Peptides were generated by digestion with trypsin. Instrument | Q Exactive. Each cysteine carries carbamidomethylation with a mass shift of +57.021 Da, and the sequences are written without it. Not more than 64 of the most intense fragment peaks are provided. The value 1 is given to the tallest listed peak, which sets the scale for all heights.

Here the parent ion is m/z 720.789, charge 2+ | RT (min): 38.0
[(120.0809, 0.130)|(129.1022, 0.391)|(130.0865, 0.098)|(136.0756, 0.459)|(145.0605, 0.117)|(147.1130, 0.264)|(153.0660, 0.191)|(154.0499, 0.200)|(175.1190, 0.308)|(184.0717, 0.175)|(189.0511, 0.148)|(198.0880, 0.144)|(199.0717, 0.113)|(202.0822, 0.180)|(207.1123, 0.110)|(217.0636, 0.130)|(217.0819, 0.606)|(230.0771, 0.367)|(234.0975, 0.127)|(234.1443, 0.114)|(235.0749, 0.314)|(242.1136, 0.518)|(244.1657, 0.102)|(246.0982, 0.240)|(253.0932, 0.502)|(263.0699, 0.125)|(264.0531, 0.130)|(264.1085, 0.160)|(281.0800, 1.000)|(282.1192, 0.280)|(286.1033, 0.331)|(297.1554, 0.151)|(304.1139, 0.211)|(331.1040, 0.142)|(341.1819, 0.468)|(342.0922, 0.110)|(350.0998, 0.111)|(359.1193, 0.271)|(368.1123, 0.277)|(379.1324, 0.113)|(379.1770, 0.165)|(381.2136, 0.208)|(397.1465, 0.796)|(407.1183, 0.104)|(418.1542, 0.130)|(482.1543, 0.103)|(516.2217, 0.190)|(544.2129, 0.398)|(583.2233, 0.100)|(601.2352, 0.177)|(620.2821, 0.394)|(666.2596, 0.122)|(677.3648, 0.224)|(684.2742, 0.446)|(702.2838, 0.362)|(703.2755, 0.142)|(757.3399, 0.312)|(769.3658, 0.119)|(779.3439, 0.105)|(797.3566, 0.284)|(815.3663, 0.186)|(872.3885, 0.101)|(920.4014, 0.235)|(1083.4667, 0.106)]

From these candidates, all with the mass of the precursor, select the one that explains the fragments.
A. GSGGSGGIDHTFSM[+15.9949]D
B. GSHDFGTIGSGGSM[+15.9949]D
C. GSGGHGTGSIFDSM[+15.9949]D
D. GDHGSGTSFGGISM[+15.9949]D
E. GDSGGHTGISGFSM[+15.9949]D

B. Totals of matched b and y ions: 4 for A, 11 for B, 4 for C, 2 for D and 2 for E.

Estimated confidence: near certain
Fragment ions:
y2	281.0800
y3	368.1123
y5	482.1543
b2	145.0605
b3	282.1192
b4	397.1465
b5	544.2129
b6	601.2352
b7	702.2838
b8	815.3663
b9	872.3885
y2-CH4SO	217.0819
y2-H2O	263.0699
y3-CH4SO	304.1139
y3-H2O	350.0998
y4-H2O	407.1183
y5-CH4SO	418.1542
b3-H2O	264.1085
b4-H2O	379.1324
b6-H2O	583.2233
b7-H2O	684.2742
b8-H2O	797.3566
a5	516.2217
internal GSG-H2O	184.0717
internal GSG	202.0822
imm. F	120.0809